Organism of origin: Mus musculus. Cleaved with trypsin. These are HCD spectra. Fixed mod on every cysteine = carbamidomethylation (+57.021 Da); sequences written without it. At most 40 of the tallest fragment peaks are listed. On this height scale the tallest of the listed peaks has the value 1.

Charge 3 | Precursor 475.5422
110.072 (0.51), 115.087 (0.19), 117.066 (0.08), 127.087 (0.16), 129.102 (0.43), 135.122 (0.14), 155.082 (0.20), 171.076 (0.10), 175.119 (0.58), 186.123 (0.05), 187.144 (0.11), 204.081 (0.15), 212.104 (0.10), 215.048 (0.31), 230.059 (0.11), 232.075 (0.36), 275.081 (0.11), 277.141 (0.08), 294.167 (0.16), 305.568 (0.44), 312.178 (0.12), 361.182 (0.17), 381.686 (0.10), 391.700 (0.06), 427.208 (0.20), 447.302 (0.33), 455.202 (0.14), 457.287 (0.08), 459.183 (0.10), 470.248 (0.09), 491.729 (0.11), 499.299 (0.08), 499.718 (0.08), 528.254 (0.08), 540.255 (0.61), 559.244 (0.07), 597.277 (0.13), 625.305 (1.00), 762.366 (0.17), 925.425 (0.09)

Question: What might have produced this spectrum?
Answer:
#1 ACNPGYHPTHDR, probability 99%

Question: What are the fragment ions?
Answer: imm(H) 110.072 | int PG-CO 127.087 | int PG 155.082 | y(1) 175.119 | a(2) 204.081 | int NP 212.104 | b(2) 232.075 | int CN 275.081 | y(6) 2+ 381.686 | y(3) 427.208 | int PGYH 455.202 | y(8) 2+ 491.729 | y(4) 528.254 | y(9) 2+ 540.255 | y(10) 2+ 597.277 | y(5) 625.305 | y(6) 762.366 | y(7) 925.425

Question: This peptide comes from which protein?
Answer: Fibrillin-1 (Fbn1, Q61554), residues 1183 to 1194.